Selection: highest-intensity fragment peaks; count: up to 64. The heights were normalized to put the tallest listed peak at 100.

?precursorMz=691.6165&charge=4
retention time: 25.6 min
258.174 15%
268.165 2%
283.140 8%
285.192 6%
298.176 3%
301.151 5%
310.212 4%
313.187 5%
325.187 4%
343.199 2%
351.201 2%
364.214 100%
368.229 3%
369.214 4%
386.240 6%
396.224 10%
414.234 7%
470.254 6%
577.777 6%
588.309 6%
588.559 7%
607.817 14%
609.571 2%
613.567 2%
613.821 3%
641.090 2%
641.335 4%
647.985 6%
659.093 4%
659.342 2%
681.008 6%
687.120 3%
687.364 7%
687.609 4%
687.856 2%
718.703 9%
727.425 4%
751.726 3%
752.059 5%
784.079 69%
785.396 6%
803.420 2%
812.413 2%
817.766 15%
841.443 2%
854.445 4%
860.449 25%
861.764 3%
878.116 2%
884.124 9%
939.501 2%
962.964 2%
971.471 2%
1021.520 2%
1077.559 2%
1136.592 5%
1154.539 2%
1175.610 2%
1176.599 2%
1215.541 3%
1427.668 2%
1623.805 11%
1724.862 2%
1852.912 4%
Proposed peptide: LAGATPVIVPTREEDGFAPDPDAIRR (firm, 99%)
Modified residues: none
Precursor mass error: +0.6 ppm
Bond coverage: 13 of 25
Taxon: Myxococcus xanthus
Labelled peaks:
364.214 y6^2
784.079 y21^3
860.449 y24^3
817.766 y22^3
258.174 y4^2
607.817 y11^2
396.224 b5-H2O
718.703 y19^3
884.124 y25^3
414.234 b5
687.364 parent-NH3^4
647.985 y17^3
386.240 a5
285.192 a4
681.008 y18^3
470.254 y8^2
301.151 AGAT internal
313.187 b4
752.059 y20^3+i
727.425 y6
687.609 parent-NH3^4+i
310.212 PVI internal
369.214 ATPV internal
751.726 y20^3
687.120 parent-H2O^4
298.176 TPV internal
971.471 y17^2
841.443 y23^3
1175.610 y21^2
1077.559 y19^2
939.501 y8
687.856 parent-NH3^4+2i
962.964 y17-NH3^2

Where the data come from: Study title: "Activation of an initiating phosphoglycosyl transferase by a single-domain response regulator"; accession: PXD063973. Sample from Myxococcus xanthus DK 1622. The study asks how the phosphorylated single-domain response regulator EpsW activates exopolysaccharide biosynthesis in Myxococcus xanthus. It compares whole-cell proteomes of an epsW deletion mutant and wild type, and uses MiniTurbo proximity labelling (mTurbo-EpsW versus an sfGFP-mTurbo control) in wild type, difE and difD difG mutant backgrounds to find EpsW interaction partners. Enzymatic digestion was performed using trypsin. Data were collected with HCD fragmentation on Orbitrap Exploris 480.